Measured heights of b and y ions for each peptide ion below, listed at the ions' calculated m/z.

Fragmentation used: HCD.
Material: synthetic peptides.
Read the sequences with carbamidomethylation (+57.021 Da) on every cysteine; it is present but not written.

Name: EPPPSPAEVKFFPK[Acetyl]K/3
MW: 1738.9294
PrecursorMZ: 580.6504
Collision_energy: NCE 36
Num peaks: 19
147.113 9 y1
227.103 6 b2
317.218 19 y2
414.271 100 y3
418.755 3 y6^2
561.340 22 y4
568.329 2 y9^2
616.856 49 y10^2
660.372 23 y11^2
708.408 23 y5
708.898 18 y12^2
757.424 56 y13^2
836.503 18 y6
935.571 13 y7
1064.614 4 y8
1135.651 7 y9
1232.704 11 y10
1319.736 2 y11
1416.789 3 y12

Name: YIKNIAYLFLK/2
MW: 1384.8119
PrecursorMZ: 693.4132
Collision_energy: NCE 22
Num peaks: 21
147.113 7 y1
260.197 6 y2
277.155 15 b2
405.250 7 b3
407.265 7 y3
519.293 9 b4
520.349 4 y4
555.340 100 y9^2
563.818 4 b9^2
611.882 10 y10^2
632.377 15 b5
683.413 9 y5
703.414 7 b6
754.450 28 y6
866.477 3 b7
867.534 10 y7
979.561 6 b8
981.577 40 y8
1109.672 28 y9
1126.630 5 b9
1239.714 6 b10

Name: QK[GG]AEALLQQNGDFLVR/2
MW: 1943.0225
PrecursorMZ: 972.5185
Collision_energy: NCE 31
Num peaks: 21
175.119 28 y1
274.187 10 y2
371.204 17 b2
387.271 12 y3
442.241 19 b3
534.340 39 y4
571.283 5 b4
642.321 5 b5
706.388 21 y6
755.405 9 b6
820.431 37 y7
868.489 9 b7
908.489 3 y15^2
948.490 56 y8
996.547 4 b8
1076.548 93 y9
1189.632 100 y10
1302.716 51 y11
1373.754 46 y12
1502.796 33 y13
1573.833 51 y14

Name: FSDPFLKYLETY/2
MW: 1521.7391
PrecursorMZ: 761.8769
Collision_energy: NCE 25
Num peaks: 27
182.081 49 y1
235.108 18 b2
283.129 100 y2
350.135 35 b3
412.171 9 y3
447.187 5 b4
499.753 1 b8^2
525.255 2 y4
556.295 2 b9^2
587.313 51 y9^2
594.256 9 b5
620.816 8 b10^2
644.827 10 y10^2
671.340 23 b11^2
688.319 5 y5
707.340 29 b6
816.414 22 y6
835.435 5 b7
929.498 12 y7
998.498 12 b8
1076.566 8 y8
1111.582 23 b9
1173.619 46 y9
1240.625 50 b10
1288.646 13 y10
1341.672 11 b11
1375.678 5 y11

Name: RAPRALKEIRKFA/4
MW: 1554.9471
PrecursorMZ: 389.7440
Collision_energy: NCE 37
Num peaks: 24
212.139 9 y5^3
228.146 62 b2
237.123 22 y2
241.153 80 b4^2
276.672 29 b5^2
308.191 8 b8^3
317.705 34 y5^2
325.198 9 b3
333.214 41 b6^2
359.226 7 y9^3
365.218 7 y3
397.261 87 b7^2
397.919 71 b10^3
440.618 100 b11^3
446.274 7 y7^2
461.783 73 b8^2
489.640 6 b12^3
521.319 26 y4
538.335 9 y9^2
596.375 12 b10^2
634.404 26 y5
664.912 13 y11^2
665.421 17 b6
763.446 17 y6

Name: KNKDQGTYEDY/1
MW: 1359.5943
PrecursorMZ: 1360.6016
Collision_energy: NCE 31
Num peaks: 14
243.145 33 b2
371.240 39 b3
486.267 36 b4
589.214 11 y4
614.326 66 b5
671.347 27 b6
772.395 56 b7
875.342 32 y7
935.458 73 b8
990.369 7 y8
1064.501 73 b9
1118.464 47 y9
1179.528 100 b10
1232.507 36 y10

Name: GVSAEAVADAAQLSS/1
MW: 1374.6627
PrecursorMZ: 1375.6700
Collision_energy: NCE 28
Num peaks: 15
315.166 6 b4
434.225 11 y4
444.209 18 b5
505.262 7 y5
515.246 85 b6
614.314 100 b7
685.352 57 b8
691.326 10 y7
762.363 23 y8
800.378 60 b9
871.416 88 b10
942.453 88 b11
1070.511 44 b12
1183.595 54 b13
1270.627 15 b14

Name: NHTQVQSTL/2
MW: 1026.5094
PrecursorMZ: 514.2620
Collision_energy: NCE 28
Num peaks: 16
132.102 38 y1
233.150 58 y2
241.111 2 b4^2
252.109 28 b2
290.646 17 b5^2
320.182 16 y3
353.157 11 b3
354.675 26 b6^2
398.191 10 b7^2
448.240 8 y4
457.241 5 y8^2
481.215 56 b4
580.284 100 b5
708.342 93 b6
795.374 33 b7
896.422 16 b8

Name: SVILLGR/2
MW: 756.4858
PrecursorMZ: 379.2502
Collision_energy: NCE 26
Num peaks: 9
175.119 5 y1
187.108 33 b2
232.140 8 y2
286.200 3 y5^2
300.192 9 b3
345.224 38 y3
413.276 1 b4
458.309 57 y4
571.393 100 y5

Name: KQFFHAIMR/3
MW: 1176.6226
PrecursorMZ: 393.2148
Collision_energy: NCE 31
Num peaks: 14
175.119 30 y1
306.159 18 y2
314.173 41 y5^2
344.682 5 b5^2
387.708 9 y6^2
404.229 4 b3
419.243 39 y3
461.242 6 y7^2
490.281 100 y4
551.298 7 b4
627.340 38 y5
688.357 3 b5
774.408 27 y6
921.476 4 y7

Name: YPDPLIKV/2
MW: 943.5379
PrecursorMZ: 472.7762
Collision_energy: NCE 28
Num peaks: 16
118.086 7 y1
246.181 28 y2
261.123 12 b2
285.205 7 y5^2
342.718 2 y6^2
359.265 8 y3
376.150 20 b3
391.245 100 y7^2
472.349 4 y4
473.203 2 b4
569.402 72 y5
586.287 12 b5
684.429 27 y6
699.371 20 b6
781.482 46 y7
827.466 4 b7

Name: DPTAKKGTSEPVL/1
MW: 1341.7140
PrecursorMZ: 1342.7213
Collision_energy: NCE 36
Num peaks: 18
213.087 12 b2
231.170 1 y2
314.135 56 b3
328.223 26 y3
385.172 58 b4
513.267 31 b5
641.362 55 b6
698.383 33 b7
702.367 27 y7
799.431 31 b8
830.462 88 y8
886.463 19 b9
958.557 29 y9
1015.505 100 b10
1029.594 13 y10
1130.642 8 y11
1211.627 20 b12
1227.694 95 y12

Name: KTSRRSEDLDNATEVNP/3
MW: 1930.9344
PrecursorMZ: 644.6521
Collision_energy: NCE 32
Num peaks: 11
116.071 57 y1
230.114 13 y2
480.746 9 b8^2
594.802 31 b10^2
651.823 10 b11^2
687.342 15 b12^2
737.866 12 b13^2
802.387 100 b14^2
851.921 29 b15^2
908.943 48 b16^2
960.486 2 b8